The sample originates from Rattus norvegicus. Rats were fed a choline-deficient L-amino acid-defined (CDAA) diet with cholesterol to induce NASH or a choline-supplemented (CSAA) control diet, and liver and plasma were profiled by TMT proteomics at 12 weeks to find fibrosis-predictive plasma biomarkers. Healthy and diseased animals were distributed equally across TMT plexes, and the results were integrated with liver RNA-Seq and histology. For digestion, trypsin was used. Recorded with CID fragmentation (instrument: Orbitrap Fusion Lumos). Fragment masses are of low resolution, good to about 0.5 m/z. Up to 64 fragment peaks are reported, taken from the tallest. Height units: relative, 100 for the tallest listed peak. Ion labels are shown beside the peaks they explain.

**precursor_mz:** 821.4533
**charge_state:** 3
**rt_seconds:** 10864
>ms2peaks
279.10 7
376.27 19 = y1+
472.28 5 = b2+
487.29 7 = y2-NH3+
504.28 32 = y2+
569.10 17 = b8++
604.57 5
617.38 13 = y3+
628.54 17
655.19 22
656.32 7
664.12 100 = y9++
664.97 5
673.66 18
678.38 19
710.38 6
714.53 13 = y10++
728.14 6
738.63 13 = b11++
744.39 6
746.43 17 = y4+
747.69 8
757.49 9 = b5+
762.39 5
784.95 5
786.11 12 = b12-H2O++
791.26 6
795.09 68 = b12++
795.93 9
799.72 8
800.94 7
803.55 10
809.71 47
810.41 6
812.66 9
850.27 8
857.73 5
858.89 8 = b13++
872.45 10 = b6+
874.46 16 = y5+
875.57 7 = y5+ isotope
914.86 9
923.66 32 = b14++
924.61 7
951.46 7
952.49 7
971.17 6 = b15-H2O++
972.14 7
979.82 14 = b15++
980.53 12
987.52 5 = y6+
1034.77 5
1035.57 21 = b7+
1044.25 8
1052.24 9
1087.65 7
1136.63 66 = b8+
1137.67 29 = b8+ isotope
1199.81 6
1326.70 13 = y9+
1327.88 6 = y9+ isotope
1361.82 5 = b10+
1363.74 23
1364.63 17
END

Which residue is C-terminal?
The residue is lysine (K).

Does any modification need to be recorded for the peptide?
Yes - a TMT 6/10/11-plex tag on the N-terminus and a TMT 6/10/11-plex tag on K17.

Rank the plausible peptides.
1. [TMT6plex]-EIIATDYTPQNLQELQK[TMT6plex] (prob. 0.99)